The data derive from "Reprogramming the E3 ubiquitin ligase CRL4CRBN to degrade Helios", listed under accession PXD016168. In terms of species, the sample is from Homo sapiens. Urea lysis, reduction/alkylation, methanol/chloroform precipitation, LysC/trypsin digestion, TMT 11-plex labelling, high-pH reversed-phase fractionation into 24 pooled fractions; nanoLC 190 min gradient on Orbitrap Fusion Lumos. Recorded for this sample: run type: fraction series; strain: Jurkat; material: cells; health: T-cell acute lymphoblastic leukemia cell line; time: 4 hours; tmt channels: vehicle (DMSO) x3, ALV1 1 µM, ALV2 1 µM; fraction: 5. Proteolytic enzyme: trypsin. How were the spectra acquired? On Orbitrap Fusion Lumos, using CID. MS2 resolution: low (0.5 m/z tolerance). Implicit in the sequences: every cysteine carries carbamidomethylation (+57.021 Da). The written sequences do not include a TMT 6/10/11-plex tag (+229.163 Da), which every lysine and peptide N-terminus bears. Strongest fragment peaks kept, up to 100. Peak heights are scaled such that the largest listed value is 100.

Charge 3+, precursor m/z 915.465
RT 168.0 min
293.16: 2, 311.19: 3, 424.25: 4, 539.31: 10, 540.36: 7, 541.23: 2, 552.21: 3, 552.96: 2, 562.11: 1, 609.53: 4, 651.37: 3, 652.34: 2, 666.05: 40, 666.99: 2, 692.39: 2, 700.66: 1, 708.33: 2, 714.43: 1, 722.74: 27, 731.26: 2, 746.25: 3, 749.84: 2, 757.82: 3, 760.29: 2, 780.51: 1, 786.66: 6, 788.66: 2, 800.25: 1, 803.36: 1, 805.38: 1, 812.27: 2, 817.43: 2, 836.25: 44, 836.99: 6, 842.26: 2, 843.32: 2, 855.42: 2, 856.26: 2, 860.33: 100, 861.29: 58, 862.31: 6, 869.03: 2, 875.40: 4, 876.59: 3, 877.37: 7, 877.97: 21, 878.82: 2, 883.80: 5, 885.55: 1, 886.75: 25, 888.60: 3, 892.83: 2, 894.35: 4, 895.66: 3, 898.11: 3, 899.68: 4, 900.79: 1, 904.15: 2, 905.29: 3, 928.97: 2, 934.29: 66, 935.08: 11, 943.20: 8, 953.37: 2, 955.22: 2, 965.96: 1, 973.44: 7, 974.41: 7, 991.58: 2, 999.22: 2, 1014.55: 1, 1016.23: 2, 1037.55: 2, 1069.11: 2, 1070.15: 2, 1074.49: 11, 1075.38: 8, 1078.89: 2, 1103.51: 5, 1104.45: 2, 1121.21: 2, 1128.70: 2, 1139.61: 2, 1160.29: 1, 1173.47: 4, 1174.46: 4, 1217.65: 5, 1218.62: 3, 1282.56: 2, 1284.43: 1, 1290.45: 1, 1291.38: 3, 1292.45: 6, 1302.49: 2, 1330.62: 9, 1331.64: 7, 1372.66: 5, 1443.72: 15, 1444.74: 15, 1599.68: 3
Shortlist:
1) TTASGVEDLNIIQVTIPDDDNER | 0.99
PTMs: only the fixed ones; Formula: C112[13C]4H191N30[15N]O45; Monoisotopic mass: 2743.3715 Da; Share of listed intensity explained: 72%; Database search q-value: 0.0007; Neutral mass: 2743.373 Da
Peaks accounted for: 651.37 is y_11++; 666.05 is b_11++; 722.74 is b_12++; 746.25 is y_6-NH3; 786.66 is b_13++; 836.25 is b_14++; 842.26 is y_7-H2O; 843.32 is y_7-NH3; 860.33 is y_7; 861.29 is y_7 iso1; 875.40 is b_7; 877.97 is y_15++; 886.75 is b_15++; 934.29 is b_16-H2O++; 943.20 is b_16++; 973.44 is y_8; 1069.11 is y_19-H2O++; 1074.49 is y_9; 1075.38 is y_9 iso1; 1103.51 is b_9; 1104.45 is b_9 iso1; 1173.47 is y_10; 1217.65 is b_10; 1218.62 is b_10 iso1; 1330.62 is b_11; 1331.64 is b_11 iso1; 1443.72 is b_12; 1444.74 is b_12 iso1